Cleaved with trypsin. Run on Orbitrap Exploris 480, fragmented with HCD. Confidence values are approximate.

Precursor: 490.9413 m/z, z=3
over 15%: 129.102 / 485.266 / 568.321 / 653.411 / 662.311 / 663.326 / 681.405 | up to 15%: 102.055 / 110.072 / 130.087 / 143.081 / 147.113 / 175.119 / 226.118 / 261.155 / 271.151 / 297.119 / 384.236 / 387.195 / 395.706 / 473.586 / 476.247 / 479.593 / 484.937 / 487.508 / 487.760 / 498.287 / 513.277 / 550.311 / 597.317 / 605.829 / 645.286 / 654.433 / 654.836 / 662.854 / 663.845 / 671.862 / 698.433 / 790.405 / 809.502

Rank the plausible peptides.
NRLPSLKGETNNK (prob. 99%)

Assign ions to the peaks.
102.055 is imm E, 129.102 is y(1)-H2O, 130.087 is y(1)-NH3, 147.113 is y(1), 261.155 is y(2), 271.151 is b(2), 384.236 is b(3), 387.195 is y(7)-NH3²⁺, 395.706 is y(7)²⁺, 476.247 is y(4), 484.937 is p-H2O³⁺, 485.266 is p-NH3³⁺, 498.287 is b(9)²⁺, 550.311 is b(5)-H2O, 568.321 is b(5), 597.317 is b(11)-NH3²⁺, 605.829 is b(11)²⁺, 645.286 is y(6)-NH3, 653.411 is a(6), 662.311 is y(6), 662.854 is b(12)²⁺, 681.405 is b(6), 790.405 is y(7), 809.502 is b(7)

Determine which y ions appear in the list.
y1, y2, y4, y6 and y7.

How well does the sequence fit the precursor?
Theoretical m/z = 490.9390, thus error = +4.8 ppm.